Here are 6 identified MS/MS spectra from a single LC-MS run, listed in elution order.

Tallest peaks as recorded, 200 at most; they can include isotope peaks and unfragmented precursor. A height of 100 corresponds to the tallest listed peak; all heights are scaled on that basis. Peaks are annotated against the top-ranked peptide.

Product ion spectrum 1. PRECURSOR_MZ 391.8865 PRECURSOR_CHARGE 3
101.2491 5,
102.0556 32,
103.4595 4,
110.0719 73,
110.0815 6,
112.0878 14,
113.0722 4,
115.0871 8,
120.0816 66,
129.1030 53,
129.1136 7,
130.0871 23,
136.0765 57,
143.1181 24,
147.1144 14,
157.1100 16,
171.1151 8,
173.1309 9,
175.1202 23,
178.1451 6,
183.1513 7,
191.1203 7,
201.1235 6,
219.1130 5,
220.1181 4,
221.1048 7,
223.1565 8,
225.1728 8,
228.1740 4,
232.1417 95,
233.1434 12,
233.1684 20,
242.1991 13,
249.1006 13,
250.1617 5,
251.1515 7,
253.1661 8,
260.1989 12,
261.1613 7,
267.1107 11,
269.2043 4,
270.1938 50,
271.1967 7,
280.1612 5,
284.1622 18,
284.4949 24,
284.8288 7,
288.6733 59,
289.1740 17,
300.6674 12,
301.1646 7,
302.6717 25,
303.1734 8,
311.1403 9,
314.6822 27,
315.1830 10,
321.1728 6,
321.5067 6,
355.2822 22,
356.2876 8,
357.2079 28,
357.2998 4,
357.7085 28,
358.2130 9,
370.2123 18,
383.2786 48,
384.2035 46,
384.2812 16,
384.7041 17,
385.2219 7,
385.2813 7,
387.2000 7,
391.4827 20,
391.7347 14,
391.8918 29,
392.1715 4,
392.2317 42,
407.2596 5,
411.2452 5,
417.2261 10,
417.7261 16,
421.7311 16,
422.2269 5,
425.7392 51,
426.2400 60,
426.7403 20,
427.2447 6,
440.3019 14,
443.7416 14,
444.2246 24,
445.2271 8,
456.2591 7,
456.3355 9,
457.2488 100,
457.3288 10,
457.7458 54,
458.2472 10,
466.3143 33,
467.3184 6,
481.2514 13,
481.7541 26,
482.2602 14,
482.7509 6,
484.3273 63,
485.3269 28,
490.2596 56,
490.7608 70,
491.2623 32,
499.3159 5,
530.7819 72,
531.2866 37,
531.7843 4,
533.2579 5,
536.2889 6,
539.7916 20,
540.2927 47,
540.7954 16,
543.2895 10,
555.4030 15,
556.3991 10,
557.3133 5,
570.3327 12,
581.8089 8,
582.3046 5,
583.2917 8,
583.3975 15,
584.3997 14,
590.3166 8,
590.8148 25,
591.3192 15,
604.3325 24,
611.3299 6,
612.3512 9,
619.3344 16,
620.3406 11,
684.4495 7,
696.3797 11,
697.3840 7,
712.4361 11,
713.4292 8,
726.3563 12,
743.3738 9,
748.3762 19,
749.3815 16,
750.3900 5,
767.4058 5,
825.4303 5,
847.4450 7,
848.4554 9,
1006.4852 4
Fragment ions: 175.1202 y1+ +R, 499.3159 y4+ +APR, 250.1617 y4++, 314.6822 y5++ +E, 421.7311 y7++ +VD, 457.2488 y8++ +A, 530.7819 y9++ +F, 261.1613 b2+ +IF, 157.1100 y1-H2O+, 411.2452 y3-NH3+, 611.3299 y5-NH3+, 726.3563 y6-NH3+, 233.1684 a2+, 102.0556 imm(E), 112.0878 imm(R-NH3), 120.0816 imm(F), 129.1136 imm(R), 315.1830 y5++ isotope, 457.7458 y8++ isotope, 458.2472 y8++ 2nd isotope, 531.2866 y9++ isotope, 531.7843 y9++ 2nd isotope
Leading candidate: IFAVDEAPRR
Match probability: 0.99
Chemical formula: C52H84N16O15 | Source protein: Acetyl-CoA acetyltransferase (DEACI_1115, A0A8S0WEZ2) | Residues: 213-222
Likely co-fragmented peptide: RLITVEHIRPDGR [z=4] - 232.1417 y2+, 270.1938 b2+, 383.2786 b3+, 444.2246 y4+, 484.3273 b4+, 583.3975 b5+, 712.4361 b6+

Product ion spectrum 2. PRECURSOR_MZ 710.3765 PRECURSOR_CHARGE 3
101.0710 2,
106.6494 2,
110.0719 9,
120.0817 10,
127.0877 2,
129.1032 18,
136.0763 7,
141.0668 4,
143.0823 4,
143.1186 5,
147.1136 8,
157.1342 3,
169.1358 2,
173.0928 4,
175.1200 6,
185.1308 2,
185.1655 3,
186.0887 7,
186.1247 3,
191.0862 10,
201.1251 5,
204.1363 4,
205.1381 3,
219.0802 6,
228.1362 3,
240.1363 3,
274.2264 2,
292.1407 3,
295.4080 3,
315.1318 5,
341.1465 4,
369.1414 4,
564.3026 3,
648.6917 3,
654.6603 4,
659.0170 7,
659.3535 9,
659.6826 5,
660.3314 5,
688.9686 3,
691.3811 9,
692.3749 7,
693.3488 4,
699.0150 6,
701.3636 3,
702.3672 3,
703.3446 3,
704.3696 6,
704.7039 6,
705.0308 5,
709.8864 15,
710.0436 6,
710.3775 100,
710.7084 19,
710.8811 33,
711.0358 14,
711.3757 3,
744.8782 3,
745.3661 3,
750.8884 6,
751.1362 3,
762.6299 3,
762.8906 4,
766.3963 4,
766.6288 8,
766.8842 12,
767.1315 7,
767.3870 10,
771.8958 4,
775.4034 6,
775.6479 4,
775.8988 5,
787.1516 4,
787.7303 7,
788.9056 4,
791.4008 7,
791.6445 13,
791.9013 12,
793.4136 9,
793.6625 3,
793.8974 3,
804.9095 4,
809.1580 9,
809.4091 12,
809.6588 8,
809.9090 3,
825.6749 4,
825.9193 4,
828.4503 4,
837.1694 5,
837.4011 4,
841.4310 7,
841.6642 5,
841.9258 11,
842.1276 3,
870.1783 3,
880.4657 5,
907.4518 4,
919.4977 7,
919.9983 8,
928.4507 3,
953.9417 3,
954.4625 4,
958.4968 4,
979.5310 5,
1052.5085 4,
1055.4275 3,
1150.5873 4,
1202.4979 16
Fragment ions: 147.1136 y1+ +K, 204.1363 y2+ +G, 691.3811 y7+, 907.4518 y9+ +DT, 1150.5873 y11+ +DK, 841.4310 y16++, 919.4977 y18++ +GV, 659.0170 y19+++ +H, 292.1407 b3+ +GPH, 880.4657 b9+, 979.5310 b10+ +V, 129.1032 y1-H2O+, 186.1247 y2-H2O+, 775.4034 y8-NH3+, 660.3314 b13-H2O++, 127.0877 a2+, 704.3696 p-H2O+++, 710.3775 p+++, 110.0719 imm(H), 120.0817 imm(F), 659.3535 y19+++ isotope, 659.6826 y19+++ 2nd isotope, 704.7039 p-H2O+++ isotope, 710.7084 p+++ isotope, 841.9258 y16++ isotope, 919.9983 y18++ isotope
Leading candidate: GPHGVTAFLVDKDTPGFSVGK
Match probability: 0.90
Chemical formula: C97H149N25O29 | Source protein: Acyl-CoA dehydrogenase (DEACI_1116, A0A8S0VW80) | Residues: 198-218

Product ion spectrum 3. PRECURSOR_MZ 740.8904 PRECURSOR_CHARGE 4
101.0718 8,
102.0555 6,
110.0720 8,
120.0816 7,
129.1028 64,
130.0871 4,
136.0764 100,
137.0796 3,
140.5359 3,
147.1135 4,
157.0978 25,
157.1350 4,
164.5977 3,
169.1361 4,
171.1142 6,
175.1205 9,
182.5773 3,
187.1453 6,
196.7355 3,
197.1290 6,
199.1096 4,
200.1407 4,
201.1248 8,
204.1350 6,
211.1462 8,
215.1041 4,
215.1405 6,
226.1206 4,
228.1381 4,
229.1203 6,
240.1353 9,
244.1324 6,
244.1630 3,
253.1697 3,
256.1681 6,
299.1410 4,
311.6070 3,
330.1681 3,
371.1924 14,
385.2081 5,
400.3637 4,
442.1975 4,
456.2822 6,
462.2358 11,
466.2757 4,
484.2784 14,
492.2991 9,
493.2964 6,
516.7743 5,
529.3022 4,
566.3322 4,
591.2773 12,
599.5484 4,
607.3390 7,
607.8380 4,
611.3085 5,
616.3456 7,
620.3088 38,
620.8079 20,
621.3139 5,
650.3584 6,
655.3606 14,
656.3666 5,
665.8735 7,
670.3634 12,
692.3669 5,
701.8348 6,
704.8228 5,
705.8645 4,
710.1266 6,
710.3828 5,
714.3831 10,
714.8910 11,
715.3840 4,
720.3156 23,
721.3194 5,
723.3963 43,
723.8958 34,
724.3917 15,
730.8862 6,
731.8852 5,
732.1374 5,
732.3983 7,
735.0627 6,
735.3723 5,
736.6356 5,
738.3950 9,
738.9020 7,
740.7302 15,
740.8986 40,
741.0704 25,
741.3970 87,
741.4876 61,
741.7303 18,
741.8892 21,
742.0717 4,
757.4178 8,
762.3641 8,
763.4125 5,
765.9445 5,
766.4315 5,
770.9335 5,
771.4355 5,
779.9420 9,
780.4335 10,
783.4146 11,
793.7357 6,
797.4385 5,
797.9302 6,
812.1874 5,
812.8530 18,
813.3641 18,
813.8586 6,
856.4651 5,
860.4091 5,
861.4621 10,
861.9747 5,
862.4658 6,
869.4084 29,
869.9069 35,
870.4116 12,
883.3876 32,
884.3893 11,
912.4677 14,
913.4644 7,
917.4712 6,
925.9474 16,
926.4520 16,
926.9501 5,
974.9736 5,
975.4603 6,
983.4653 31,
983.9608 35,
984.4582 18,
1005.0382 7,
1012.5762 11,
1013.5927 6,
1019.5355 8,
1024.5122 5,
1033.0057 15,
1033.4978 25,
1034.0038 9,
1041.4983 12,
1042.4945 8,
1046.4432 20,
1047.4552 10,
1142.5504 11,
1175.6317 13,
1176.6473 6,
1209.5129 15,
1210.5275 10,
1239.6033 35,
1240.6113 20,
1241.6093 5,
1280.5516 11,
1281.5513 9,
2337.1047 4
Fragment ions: 175.1205 y1+ +R, 492.2991 y4+ +GFL, 655.3606 y5+ +Y, 783.4146 y6+ +Q, 912.4677 y7+ +E, 1041.4983 y8+ +E, 1142.5504 y9+ +T, 1239.6033 y10+ +P, 620.3088 y10++, 701.8348 y11++ +Y, 466.2757 b8++, 616.3456 b11++ +TAQ, 665.8735 b12++ +V, 723.3963 b13++ +D, 779.9420 b14++ +L, 861.4621 b15++ +Y, 611.3085 y10-H2O++, 240.1353 b2-H2O+, 566.3322 b5-H2O+, 607.3390 b11-H2O++, 714.3831 b13-H2O++, 714.8910 b13-NH3++, 770.9335 b14-H2O++, 102.0555 a1+, 736.6356 p-NH3++++, 101.0718 imm(Q), 110.0720 imm(H), 120.0816 imm(F), 136.0764 imm(Y), 137.0796 imm(Y) isotope, 607.8380 b11-H2O++ isotope, 620.8079 y10++ isotope, 621.3139 y10++ 2nd isotope, 656.3666 y5+ isotope, 723.8958 b13++ isotope, 724.3917 b13++ 2nd isotope, 771.4355 b14-H2O++ isotope, 913.4644 y7+ isotope, 1042.4945 y8+ isotope, 1240.6113 y10+ isotope, 1241.6093 y10+ 2nd isotope
Leading candidate: EKLVNHPLTAQVDLYPTEEQYGFLR
Match probability: 0.98
Chemical formula: C135H206N34O41 | Source protein: Isoleucine--tRNA ligase (ileS, A0A8S0W560) | Residues: 820-844
Likely co-fragmented peptide: GVVDILTDKAYYYEENGSGK [z=3] - 147.1135 y1+, 157.0978 b2+, 204.1350 y2+, 256.1681 b3+, 371.1924 b4+, 462.2358 y5+, 484.2784 b5+, 591.2773 y6+, 720.3156 y7+, 883.3876 y8+, 1012.5762 b10+, 1046.4432 y9+, 1175.6317 b11+, 1209.5129 y10+, 1280.5516 y11+

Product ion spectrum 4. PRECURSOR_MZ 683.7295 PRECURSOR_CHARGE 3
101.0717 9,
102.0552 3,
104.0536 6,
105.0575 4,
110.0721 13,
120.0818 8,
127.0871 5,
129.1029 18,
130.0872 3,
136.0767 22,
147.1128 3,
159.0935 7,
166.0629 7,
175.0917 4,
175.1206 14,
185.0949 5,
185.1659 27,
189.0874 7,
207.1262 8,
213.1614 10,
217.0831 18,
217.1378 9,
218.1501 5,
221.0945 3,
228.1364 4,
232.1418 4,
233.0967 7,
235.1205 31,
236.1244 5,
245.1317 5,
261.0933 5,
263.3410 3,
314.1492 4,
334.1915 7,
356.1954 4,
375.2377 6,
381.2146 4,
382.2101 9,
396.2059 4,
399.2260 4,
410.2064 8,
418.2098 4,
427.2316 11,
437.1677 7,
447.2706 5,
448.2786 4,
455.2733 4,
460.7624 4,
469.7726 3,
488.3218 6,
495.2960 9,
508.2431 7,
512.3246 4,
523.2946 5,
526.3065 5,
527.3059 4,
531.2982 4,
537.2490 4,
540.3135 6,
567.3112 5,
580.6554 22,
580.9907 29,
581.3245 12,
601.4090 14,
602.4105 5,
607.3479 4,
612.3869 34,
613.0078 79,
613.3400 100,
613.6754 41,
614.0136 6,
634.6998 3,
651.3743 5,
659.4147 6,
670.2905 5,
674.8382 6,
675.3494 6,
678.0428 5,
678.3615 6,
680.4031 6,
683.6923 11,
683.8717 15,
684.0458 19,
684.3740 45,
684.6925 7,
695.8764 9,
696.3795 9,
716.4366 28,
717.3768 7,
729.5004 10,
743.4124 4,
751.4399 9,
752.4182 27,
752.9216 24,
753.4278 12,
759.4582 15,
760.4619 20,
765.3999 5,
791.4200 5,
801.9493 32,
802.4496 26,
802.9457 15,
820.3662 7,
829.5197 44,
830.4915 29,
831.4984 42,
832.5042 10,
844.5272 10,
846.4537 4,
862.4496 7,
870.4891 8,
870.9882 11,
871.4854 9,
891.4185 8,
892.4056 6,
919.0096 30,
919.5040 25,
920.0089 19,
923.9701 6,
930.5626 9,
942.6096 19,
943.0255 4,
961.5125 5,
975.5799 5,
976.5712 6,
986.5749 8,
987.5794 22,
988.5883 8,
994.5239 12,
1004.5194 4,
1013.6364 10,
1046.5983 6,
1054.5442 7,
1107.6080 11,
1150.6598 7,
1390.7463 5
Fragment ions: 175.1206 y1+ +R, 375.2377 y3+ +TV, 488.3218 y4+ +L, 601.4090 y5+ +L, 729.5004 y6+ +K, 844.5272 y7+ +D, 975.5799 y8+ +M, 1046.5983 y9+ +A, 1390.7463 y12+ +SEQ, 695.8764 y12++, 752.4182 y13++ +L, 801.9493 y14++ +V, 870.4891 y15++ +H, 580.6554 y15+++, 919.0096 y16++ +P, 613.0078 y16+++, 213.1614 b2+ +VL, 447.2706 b4+ +PH, 659.4147 b6+ +VL, 743.4124 y13-H2O++, 185.1659 a2+, 678.0428 p-NH3+++, 334.1915 int(PHV), 101.0717 imm(Q), 102.0552 imm(E), 104.0536 imm(M), 110.0721 imm(H), 580.9907 y15+++ isotope, 581.3245 y15+++ 2nd isotope, 602.4105 y5+ isotope, 613.3400 y16+++ isotope, 613.6754 y16+++ 2nd isotope, 614.0136 y16+++ 3rd isotope, 696.3795 y12++ isotope, 752.9216 y13++ isotope, 753.4278 y13++ 2nd isotope, 802.4496 y14++ isotope, 802.9457 y14++ 2nd isotope, 870.9882 y15++ isotope, 871.4854 y15++ 2nd isotope, 919.5040 y16++ isotope, 920.0089 y16++ 2nd isotope
Leading candidate: VLPHVLSEQAMDKLLTVR
Match probability: 0.99
Chemical formula: C91H157N25O26S | Source protein: Tyrosine recombinase XerD (xerD, A0A8S0X601) | Residues: 108-125
Likely co-fragmented peptide: EMLDQALSVYAK [z=2] - 147.1128 y1+, 218.1501 y2+, 261.0933 b2+, 381.2146 y3+, 680.4031 y6+, 751.4399 y7+, 994.5239 y9+, 1107.6080 y10+

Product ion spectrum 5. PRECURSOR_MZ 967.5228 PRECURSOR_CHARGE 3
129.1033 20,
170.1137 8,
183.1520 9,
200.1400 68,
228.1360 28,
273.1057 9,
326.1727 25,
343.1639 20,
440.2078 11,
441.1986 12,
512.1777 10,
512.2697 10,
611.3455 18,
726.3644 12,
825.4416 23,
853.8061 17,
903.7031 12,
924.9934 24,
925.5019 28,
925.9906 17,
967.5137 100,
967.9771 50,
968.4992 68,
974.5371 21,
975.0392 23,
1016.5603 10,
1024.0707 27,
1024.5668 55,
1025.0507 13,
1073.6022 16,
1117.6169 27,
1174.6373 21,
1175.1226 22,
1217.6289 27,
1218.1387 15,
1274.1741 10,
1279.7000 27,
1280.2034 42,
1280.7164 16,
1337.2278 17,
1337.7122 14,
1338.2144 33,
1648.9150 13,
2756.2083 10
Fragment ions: 924.9934 y19++, 974.5371 y20++ +V, 1024.0707 y21++ +V, 1073.6022 y22++ +V, 1174.6373 y24++ +DS, 1279.7000 y26++ +PL, 1337.2278 y27++ +D, 228.1360 b2+ +NI, 343.1639 b3+ +D, 129.1033 y1-H2O+, 200.1400 a2+, 326.1727 int(IDP), 441.1986 int(DPLD), 611.3455 int(PLDSVV), 925.5019 y19++ isotope, 975.0392 y20++ isotope, 1024.5668 y21++ isotope, 1280.2034 y26++ isotope
Leading candidate: NIDPLDSVVVTVGQFSGGVKENVIAGSAK
Match probability: 0.90
Chemical formula: C127H210N34O43 | Source protein: N-acyl-L-amino acid amidohydrolase (DEACI_0801, A0A8S0X6S2) | Residues: 278-306

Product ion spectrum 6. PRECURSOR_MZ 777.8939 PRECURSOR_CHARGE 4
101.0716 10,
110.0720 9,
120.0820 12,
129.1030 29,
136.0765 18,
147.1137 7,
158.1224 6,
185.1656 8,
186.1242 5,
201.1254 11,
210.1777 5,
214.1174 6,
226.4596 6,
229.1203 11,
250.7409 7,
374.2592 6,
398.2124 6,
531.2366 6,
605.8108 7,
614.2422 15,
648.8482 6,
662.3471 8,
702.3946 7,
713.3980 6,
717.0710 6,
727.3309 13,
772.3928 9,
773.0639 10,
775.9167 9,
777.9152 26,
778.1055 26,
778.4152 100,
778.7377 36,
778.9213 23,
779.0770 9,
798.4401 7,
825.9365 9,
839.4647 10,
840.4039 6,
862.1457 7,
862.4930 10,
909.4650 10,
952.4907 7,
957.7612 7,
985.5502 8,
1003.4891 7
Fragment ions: 614.2422 y5+, 727.3309 y6+ +L, 840.4039 y7+ +L, 229.1203 b2+ +VE, 605.8108 b11++, 662.3471 b12++ +L, 775.9167 b14++ +LN, 201.1254 a2+, 101.0716 imm(Q), 110.0720 imm(H), 136.0765 imm(Y)
Leading candidate: VEADDLKPLDNLLNVQQYEALLAEEEH
Match probability: 0.90
Chemical formula: C136H214N34O49 | Source protein: Glycine cleavage system H protein (gcvH, A0A8S0VYB5) | Residues: 103-129

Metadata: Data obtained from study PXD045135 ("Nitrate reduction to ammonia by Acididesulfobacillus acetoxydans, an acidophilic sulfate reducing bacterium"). Source organism: Acididesulfobacillus acetoxydans. Sample conditions: strain: DSM 29876; material: cells; medium: anoxic basal medium with glycerol and yeast extract; time: mid-exponential phase; treatment: nitrate as electron acceptor (20 mM nitrate). The digesting enzyme was trypsin. MS instrument: Orbitrap Exploris 480 | fragmentation: HCD.